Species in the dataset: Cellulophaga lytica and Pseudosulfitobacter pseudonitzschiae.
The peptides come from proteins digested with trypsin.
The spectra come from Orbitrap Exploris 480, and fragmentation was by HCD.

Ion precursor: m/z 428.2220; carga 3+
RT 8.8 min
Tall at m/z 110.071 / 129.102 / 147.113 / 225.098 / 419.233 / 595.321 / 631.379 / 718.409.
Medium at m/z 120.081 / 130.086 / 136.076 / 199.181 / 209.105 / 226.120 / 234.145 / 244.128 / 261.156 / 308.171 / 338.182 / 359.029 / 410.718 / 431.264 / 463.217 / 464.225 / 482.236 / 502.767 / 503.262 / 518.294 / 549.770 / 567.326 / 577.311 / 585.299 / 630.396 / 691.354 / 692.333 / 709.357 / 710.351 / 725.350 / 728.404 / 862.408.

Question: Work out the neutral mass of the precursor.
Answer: Taking the proton mass 1.00728 off the m/z and then multiplying by 3 gives 1281.644 Da.

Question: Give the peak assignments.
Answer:
- y1 +K, 147.113
- y2 +S, 234.145
- y4 +ND, 463.217
- y6 +YV, 725.350
- y7 +H, 862.408
- y9++ +HV, 549.770
- y1-H2O, 129.102
- y1-NH3, 130.086
- internal-AHV, 308.171
- immonium H, 110.071
- immonium Y, 136.076

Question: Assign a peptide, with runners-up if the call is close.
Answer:
1) IAHVHYVNDSK (0.99)

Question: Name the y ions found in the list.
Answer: y1, y2, y4, y6, y7 and y9.

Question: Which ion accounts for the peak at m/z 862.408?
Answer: It is y7 at m/z 862.408: the last 7 residues (HYVNDSK), charge 1+.

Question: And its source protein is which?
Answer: UDP-N-acetylmuramoylalanine--D-glutamate ligase (murD, F0RDT1, Cellulophaga lytica), residues 316 to 326.

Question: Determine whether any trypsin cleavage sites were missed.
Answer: It has none.